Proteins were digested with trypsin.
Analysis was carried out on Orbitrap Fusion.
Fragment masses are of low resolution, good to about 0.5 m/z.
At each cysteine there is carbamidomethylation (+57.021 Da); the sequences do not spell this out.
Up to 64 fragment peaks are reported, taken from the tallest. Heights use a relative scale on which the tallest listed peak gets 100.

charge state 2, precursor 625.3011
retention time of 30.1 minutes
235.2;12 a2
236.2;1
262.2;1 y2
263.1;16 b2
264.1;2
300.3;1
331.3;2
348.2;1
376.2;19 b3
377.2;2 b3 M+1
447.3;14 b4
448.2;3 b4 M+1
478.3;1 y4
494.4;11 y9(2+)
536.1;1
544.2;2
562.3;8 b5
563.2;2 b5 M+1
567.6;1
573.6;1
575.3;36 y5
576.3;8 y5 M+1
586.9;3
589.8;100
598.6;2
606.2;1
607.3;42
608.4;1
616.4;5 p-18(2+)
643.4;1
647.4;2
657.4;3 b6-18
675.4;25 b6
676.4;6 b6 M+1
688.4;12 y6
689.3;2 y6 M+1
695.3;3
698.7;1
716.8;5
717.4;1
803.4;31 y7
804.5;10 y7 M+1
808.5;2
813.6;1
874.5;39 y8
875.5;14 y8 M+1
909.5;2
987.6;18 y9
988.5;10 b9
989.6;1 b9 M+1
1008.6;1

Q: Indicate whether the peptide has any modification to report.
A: None.

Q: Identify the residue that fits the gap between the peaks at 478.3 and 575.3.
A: The gap amounts to 97.0; the matching residue is proline (P) at residue mass 97.1.

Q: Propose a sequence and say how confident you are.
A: DFLADIPSEDK [almost certain, 99%]